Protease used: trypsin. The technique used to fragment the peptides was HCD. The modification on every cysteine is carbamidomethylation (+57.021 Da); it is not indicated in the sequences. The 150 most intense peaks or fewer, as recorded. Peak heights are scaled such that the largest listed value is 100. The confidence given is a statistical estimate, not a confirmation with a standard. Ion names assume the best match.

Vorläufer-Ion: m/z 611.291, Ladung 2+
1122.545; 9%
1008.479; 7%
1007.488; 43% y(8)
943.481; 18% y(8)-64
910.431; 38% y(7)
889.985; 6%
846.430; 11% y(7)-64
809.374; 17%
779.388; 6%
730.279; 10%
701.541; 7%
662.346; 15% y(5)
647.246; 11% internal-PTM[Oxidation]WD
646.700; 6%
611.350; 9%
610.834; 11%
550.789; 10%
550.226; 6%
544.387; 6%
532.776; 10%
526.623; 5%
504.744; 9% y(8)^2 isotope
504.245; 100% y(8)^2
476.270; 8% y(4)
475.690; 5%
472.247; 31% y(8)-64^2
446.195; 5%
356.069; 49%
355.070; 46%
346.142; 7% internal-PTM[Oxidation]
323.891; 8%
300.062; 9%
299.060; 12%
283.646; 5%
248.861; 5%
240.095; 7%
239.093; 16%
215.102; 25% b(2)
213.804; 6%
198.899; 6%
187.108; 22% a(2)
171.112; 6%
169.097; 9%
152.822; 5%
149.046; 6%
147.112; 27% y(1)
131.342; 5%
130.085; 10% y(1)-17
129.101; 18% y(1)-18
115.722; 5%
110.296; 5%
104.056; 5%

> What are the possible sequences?
VDPTM[Oxidation]WDTIK
Confidence: high

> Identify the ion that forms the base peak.
m/z 504.245 is due to y(8)^2, that is, the last 8 residues (PTMWDTIK), charge 2+.